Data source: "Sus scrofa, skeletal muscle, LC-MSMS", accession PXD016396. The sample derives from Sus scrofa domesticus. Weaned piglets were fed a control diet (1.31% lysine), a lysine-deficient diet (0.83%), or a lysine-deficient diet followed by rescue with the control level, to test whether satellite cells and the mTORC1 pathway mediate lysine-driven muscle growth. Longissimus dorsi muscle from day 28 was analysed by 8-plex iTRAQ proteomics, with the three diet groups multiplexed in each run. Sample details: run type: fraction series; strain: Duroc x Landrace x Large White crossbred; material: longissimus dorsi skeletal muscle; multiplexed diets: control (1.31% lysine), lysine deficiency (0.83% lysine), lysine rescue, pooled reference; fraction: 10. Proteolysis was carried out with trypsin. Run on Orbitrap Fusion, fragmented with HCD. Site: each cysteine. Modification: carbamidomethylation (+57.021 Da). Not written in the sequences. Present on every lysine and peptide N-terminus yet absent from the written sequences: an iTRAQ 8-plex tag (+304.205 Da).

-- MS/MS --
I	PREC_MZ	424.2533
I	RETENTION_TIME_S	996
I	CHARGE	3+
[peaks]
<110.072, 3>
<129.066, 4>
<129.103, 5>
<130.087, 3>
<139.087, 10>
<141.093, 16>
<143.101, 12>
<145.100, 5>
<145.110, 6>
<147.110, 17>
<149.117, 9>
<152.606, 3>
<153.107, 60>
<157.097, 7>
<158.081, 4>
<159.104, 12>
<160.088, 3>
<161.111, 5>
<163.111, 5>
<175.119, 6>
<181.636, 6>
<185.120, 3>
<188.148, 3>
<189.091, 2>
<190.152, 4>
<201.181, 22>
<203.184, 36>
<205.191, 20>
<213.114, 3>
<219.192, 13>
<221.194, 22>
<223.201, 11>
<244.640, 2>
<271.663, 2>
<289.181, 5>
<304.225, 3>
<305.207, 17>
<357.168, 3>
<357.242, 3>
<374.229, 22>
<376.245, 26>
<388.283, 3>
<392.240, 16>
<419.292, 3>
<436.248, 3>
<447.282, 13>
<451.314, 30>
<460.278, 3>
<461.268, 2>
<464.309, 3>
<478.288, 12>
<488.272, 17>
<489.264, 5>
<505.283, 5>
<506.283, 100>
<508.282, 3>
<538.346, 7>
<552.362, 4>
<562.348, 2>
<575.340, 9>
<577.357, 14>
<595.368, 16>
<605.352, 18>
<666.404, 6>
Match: SNVAGSK
Confidence: 99%
PTMs: only the fixed ones; Molecular formula: C40[13C]14H95N15[15N]2O17; Error: -9.5 ppm; Intensity explained: 34%; Backbone bonds with an ion: 6 of 6; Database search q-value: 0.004; Observed mass: 1269.738 Da; Termini: one end was not made by the enzyme; Order not fixed by the main ion series: none
Ions assigned: 451.314 (y1) | 538.346 (y2) | 595.368 (y3) | 666.404 (y4) | 392.240 (b1) | 506.283 (b2) | 605.352 (b3) | 289.181 (y3-H2O^2+) | 488.272 (b2-H2O) | 478.288 (a2) | 577.357 (a3)